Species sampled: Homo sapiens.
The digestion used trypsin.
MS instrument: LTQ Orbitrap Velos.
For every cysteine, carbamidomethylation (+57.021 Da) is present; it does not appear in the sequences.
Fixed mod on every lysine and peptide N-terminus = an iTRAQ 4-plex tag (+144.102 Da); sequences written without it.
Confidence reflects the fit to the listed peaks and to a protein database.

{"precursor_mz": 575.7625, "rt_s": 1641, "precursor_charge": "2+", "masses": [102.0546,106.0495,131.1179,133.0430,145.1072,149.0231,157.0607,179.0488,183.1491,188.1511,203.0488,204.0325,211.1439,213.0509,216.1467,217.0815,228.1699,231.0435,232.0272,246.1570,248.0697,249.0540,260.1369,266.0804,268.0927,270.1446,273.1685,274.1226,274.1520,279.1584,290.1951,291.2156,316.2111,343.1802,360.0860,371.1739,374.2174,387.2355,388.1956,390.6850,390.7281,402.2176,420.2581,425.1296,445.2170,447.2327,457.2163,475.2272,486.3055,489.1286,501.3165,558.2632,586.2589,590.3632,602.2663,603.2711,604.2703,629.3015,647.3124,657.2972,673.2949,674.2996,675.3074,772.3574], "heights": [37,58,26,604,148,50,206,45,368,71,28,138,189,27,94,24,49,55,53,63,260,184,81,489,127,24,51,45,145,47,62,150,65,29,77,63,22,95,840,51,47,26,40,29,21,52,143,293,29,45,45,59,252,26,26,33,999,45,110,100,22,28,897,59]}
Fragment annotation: immonium E = 102.0546, y1 = 106.0495, immonium C(cam) = 133.0430, int(PL-28) = 183.1491, a1 = 188.1511, int(PL) = 211.1439, b1 = 216.1467, int(SE) = 217.0815, y2-18 = 248.0697, y2 = 266.0804, b2 = 273.1685, int(LC) = 274.1226, int(PLC) = 371.1739, b3 = 388.1956, a4 = 447.2327, b4-18 = 457.2163, b4 = 475.2272, b5-18 = 586.2589, b5 = 604.2703, a6 = 647.3124, b6-18 = 657.2972, b6 = 675.3074, b7 = 772.3574
Call: AGDSEAPLCS (99%)
Molecular formula: C43[13C]3H75N12[15N]O19S
Theoretical neutral mass: 1149.5094 Da
Intensity explained: 70%
Cleavages seen: 9 of 9
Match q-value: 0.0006
From protein: CAAX prenyl protease 2 (RCE1, Q9Y256)
Protein positions: 320-329
Taxon: Homo sapiens
Observed mass: 1149.510 Da
Residues whose order the peaks leave open: none